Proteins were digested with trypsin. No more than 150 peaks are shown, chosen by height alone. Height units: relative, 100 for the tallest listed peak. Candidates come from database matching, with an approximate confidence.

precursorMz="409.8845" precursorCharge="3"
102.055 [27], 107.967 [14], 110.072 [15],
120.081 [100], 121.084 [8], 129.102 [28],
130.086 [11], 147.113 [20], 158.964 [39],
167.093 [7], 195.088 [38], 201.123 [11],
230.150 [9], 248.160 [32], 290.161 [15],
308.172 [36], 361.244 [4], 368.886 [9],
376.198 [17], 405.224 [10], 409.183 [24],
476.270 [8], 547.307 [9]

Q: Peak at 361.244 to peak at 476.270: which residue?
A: Between the peaks lies a gap of 115.026, matching aspartate (D), for which the residue mass is 115.027.

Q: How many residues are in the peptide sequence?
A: A total of 11 residues.

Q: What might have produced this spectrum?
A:
1. GHLPFEADITK (confident, 99%)

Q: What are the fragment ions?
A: immonium F 120.081; b2 195.088; b3 308.172; y2 248.160; y1-18 129.102; immonium E 102.055; y1 147.113; b3-18 290.161; immonium H 110.072; y1-17 130.086; b4 405.224; y2-18 230.150; y5 547.307; immonium F isotope 121.084; y4 476.270; a2 167.093; y3 361.244

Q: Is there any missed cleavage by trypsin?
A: No.

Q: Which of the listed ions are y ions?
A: y1, y2, y3, y4 and y5.

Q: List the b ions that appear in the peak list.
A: b2, b3 and b4.

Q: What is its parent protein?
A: Beta-glucuronidase (Gusb, P06760), residues 145 to 155.